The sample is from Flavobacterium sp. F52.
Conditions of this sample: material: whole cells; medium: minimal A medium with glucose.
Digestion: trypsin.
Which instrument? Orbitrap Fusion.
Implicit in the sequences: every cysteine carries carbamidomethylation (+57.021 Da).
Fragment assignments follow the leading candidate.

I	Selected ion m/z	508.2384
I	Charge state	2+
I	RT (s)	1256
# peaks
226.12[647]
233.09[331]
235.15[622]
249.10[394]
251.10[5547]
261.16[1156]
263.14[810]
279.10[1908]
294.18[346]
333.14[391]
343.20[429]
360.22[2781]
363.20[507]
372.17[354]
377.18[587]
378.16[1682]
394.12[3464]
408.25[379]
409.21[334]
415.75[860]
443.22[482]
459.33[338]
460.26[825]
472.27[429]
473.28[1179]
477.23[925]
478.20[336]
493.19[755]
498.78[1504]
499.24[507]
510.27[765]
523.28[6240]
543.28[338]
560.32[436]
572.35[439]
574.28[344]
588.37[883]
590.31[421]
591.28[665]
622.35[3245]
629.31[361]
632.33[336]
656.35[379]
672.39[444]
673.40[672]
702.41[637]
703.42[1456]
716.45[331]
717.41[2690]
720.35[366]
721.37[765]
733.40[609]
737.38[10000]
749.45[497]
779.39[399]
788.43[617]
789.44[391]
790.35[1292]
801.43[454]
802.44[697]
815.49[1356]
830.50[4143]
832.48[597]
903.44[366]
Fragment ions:
m/z 261.16: y2
m/z 360.22: y3
m/z 523.28: y4
m/z 622.35: y5
m/z 737.38: y6
m/z 279.10: b2
m/z 394.12: b3
m/z 493.19: b4
m/z 343.20: y3-NH3
m/z 720.35: y6-NH3
m/z 251.10: a2
m/z 499.24: prec-H2O²⁺
m/z 263.14: int VY
m/z 377.18: int YVN
m/z 378.16: int YDV
m/z 477.23: int DVYV
Best match: DYDVYVNK
Probability: 0.99
Could also be: none in contention
Modifications: none
Molecular formula: C46H66N10O16
Monoisotopic mass: 1014.4658 Da
Error: -3.5 ppm
Explained intensity: 54%
Bond coverage: 5 of 7
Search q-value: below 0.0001
Neutral mass: 1014.462 Da
Stretches of unproven order: D1-Y2, N7-K8